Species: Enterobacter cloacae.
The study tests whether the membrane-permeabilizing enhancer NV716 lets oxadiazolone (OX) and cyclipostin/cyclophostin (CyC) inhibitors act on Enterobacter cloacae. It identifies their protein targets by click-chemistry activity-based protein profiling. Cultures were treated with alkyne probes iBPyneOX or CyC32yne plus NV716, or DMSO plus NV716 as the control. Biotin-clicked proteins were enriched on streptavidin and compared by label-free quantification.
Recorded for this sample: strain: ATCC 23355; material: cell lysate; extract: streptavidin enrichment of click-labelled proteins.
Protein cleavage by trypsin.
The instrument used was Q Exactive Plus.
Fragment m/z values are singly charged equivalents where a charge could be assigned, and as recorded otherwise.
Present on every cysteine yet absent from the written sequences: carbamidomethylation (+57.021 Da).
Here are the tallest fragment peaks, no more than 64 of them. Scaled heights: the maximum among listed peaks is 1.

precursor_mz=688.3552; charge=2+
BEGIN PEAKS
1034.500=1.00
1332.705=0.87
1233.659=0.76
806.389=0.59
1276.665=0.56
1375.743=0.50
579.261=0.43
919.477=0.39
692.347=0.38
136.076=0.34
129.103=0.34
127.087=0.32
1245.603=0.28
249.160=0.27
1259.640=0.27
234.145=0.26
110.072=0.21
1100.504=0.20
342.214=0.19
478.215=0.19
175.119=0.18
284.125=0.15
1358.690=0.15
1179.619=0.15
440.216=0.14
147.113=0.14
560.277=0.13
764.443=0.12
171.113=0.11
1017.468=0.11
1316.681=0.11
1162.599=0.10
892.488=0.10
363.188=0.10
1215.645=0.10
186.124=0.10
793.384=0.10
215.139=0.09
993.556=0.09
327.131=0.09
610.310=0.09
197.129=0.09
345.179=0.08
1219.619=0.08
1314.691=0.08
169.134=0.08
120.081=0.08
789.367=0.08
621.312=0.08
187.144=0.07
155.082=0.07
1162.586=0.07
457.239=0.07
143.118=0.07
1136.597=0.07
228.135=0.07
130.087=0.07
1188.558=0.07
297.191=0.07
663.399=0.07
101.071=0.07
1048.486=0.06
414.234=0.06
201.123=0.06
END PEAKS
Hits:
  LGK[Carbamyl]DLNLTDESK	0.80
  [Carbamyl]-LGKDLNLTDESK	0.05
Identified fragments (first sequence):
mz,ion
129.103,y1-H2O
130.087,y1-NH3
143.118,a2
147.113,y1
171.113,b2
234.145,y2
342.214,b3
345.179,y3-H2O
363.188,y3
440.216,b4-NH3
457.239,b4
478.215,y4
579.261,y5
692.347,y6
789.367,y7-NH3
806.389,y7
919.477,y8
1017.468,y9-NH3
1034.500,y9
1245.603,y11-NH3